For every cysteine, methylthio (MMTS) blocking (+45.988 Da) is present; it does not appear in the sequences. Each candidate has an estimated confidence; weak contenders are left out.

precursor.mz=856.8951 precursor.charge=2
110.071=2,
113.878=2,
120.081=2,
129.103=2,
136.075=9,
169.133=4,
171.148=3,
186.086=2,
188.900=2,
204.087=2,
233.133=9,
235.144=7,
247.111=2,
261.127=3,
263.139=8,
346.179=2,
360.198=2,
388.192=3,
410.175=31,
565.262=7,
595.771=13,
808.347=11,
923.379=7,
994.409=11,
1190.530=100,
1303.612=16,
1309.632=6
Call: YVM(+15.99)LPVADQDQCIR, 99%
Molecular formula: C72H117N19O23S3
Monoisotopic mass: 1711.7732 Da
Error: +1.4 ppm
Bonds covered: 7 of 13
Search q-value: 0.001
Protein: Haptoglobin (HP, P00738)
Order not fixed by the main ion series: Y1-V2, P5-V6, Q9-D10, Q11-R14
Peaks accounted for: 565.262 (y4); 808.347 (y6); 923.379 (y7); 994.409 (y8); 1190.530 (y10); 595.771 (y10++); 1303.612 (y11); 263.139 (b2); 410.175 (b3); 346.179 (b3-CH4SO); 235.144 (a2); 233.133 (int. M(+15.99)L-CO); 247.111 (int. VM(+15.99)); 261.127 (int. M(+15.99)L); 360.198 (int. VM(+15.99)L); 136.075 (immonium Y)

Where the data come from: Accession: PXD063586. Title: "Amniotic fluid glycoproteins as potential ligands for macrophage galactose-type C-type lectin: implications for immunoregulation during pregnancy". Organism of origin: Homo sapiens. Sample conditions: material: amniotic fluid. The digestion used trypsin. Analysis was carried out on Orbitrap Exploris 480.